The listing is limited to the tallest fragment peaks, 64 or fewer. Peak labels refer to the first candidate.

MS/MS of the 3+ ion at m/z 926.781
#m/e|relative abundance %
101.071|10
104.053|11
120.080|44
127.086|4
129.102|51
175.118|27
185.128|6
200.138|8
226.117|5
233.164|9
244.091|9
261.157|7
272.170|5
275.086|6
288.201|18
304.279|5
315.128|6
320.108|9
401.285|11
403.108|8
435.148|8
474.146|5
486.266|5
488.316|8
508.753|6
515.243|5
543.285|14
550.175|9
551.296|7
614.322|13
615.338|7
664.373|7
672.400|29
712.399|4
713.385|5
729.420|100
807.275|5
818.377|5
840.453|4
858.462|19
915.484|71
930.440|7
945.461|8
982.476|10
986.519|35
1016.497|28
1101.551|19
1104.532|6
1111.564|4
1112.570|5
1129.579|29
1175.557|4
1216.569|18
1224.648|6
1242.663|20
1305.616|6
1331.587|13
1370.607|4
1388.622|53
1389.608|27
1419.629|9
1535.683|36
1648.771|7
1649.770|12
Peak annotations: [(101.071, "imm(Q)"), (120.080, "imm(F)"), (175.118, "y1+"), (185.128, "int(AL)"), (200.138, "b2+"), (233.164, "int(LF-CO)"), (244.091, "int(DQ)"), (261.157, "int(LF)"), (288.201, "y2+"), (315.128, "int(DQA)"), (401.285, "y3+"), (403.108, "int(GDDD)"), (435.148, "int(FGDD)"), (488.316, "y4+"), (508.753, "b11++"), (615.338, "b7+"), (672.400, "y6+"), (712.399, "y7-NH3+"), (729.420, "y7+"), (840.453, "y8-H2O+"), (858.462, "y8+"), (915.484, "y9+"), (945.461, "b10+"), (986.519, "y10+"), (1016.497, "b11+"), (1101.551, "y11+"), (1111.564, "b12-H2O+"), (1112.570, "b12-H2O+ 13C"), (1129.579, "b12+"), (1216.569, "y12+"), (1224.648, "b13-H2O+"), (1242.663, "b13+"), (1331.587, "y13+"), (1370.607, "y14-H2O+"), (1388.622, "y14+"), (1389.608, "y14+ 13C"), (1535.683, "y15+"), (1648.771, "y16+"), (1649.770, "y16+ 13C")]
Likeliest peptide: AKTGGTVSDQALLFGDDDAGEGPSSLIR isolated at M+1 [90%]
Modifications: none
Chemical formula: C117H189N33O45
Calculated mass: 2776.3515 Da
Explained intensity: 78%
Source protein: ATP-dependent RNA helicase DDX24 (DDX24, Q9GZR7)
Protein positions: 319-346
Neutral mass: 2777.321 Da (M+1 peak)

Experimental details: Sample species: Homo sapiens. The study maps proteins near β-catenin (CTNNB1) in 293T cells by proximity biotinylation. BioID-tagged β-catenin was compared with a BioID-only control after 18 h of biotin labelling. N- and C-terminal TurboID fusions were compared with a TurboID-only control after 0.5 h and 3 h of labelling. The sample: strain: HEK293T; material: cells, streptavidin pull-down of biotinylated proteins; treatment: biotin; dose: 500 µM biotin; time: 3 h biotin labelling; medium: DMEM with 10% fetal bovine serum. Cleavage enzyme: trypsin. Instrument used: LTQ Orbitrap Velos. Fragmentation used: HCD.